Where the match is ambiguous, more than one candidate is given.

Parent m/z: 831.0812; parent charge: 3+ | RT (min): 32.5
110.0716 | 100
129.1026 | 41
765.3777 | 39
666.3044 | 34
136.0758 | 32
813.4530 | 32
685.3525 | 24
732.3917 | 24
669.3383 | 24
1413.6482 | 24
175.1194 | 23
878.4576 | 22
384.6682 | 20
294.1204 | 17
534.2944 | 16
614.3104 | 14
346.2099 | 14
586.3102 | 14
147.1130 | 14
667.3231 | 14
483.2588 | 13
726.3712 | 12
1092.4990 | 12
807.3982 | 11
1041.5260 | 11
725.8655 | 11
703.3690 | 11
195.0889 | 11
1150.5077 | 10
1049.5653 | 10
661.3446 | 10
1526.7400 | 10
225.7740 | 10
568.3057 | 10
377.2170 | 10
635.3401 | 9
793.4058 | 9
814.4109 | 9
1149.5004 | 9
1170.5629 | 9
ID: KKEEALEHLGADEYLVSSDTTR [confident, 99%]
Modified residues: none
Molecular formula: C106H171N29O40
Calculated monoisotopic mass: 2490.2238 Da
Error: -0.8 ppm
Explained intensity: 56%
Cleavages seen: 11 of 21
Measured neutral mass: 2490.222 Da
Order not shown by the fragments: E3-H8, A11-D12, S17-D19
Interpreted peaks:
110.0716 | 100 "imm(H)"
129.1026 | 41 "b2^2+"
765.3777 | 39 "y7"
666.3044 | 34 "y6"
136.0758 | 32 "imm(Y)"
813.4530 | 32 "none"
685.3525 | 24 "none"
732.3917 | 24 "none"
669.3383 | 24 "none"
1413.6482 | 24 "y13"
175.1194 | 23 "y1"
878.4576 | 22 "y8"
384.6682 | 20 "none"
294.1204 | 17 "none"
534.2944 | 16 "none"
614.3104 | 14 "none"
346.2099 | 14 "none"
586.3102 | 14 "none"
147.1130 | 14 "none"
667.3231 | 14 "none"
483.2588 | 13 "b8^2+"
726.3712 | 12 "b13^2+ isotope"
1092.4990 | 12 "none"
807.3982 | 11 "b14^2+"
1041.5260 | 11 "y9"
725.8655 | 11 "b13^2+"
703.3690 | 11 "none"
195.0889 | 11 "none"
1150.5077 | 10 "none"
1049.5653 | 10 "none"
661.3446 | 10 "b12^2+"
1526.7400 | 10 "y14"
225.7740 | 10 "none"
568.3057 | 10 "b10^2+"
377.2170 | 10 "y3"
635.3401 | 9 "none"
793.4058 | 9 "none"
814.4109 | 9 "none"
1149.5004 | 9 "none"
1170.5629 | 9 "y10"

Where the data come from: For digestion, trypsin was used. Ions fragmented via HCD.